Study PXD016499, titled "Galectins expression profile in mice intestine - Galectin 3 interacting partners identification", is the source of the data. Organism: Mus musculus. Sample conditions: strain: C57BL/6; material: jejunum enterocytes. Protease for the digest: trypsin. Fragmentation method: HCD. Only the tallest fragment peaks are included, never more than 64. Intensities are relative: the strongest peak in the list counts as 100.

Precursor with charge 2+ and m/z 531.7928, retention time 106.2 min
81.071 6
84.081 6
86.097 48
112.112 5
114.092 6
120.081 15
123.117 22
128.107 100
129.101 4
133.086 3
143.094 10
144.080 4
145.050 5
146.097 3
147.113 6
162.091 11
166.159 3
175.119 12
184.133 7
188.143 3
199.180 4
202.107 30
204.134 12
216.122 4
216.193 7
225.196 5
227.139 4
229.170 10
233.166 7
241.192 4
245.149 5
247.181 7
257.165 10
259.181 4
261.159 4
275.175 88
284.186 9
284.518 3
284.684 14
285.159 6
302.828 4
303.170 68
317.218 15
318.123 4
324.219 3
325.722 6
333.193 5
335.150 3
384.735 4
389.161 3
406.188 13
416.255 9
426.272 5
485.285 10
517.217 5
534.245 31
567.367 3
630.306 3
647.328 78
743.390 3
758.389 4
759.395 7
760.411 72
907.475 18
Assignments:
m/z 175.119: y1
m/z 335.150: y2
m/z 406.188: y3
m/z 534.245: y4
m/z 647.328: y5
m/z 760.411: y6
m/z 907.475: y7
m/z 303.170: b2
m/z 416.255: b3
m/z 318.123: y2-NH3
m/z 389.161: y3-NH3
m/z 517.217: y4-NH3
m/z 630.306: y5-NH3
m/z 743.390: y6-NH3
m/z 285.159: b2-H2O
m/z 128.107: a1
m/z 275.175: a2
m/z 233.166: int(FI-CO)
m/z 261.159: int(FI)
m/z 426.272: int(IIQA)
m/z 86.097: L/I immonium
m/z 120.081: F immonium
Call: (+42.01)-LFIIQAC(+57.02)R
How sure: 45%
Also possible: (+42.01)-IFIIQAC(+57.02)R, probability 45%; something else, probability 10%
I/L variants: identical fragment masses.
Precursor neutral mass: 1061.571 Da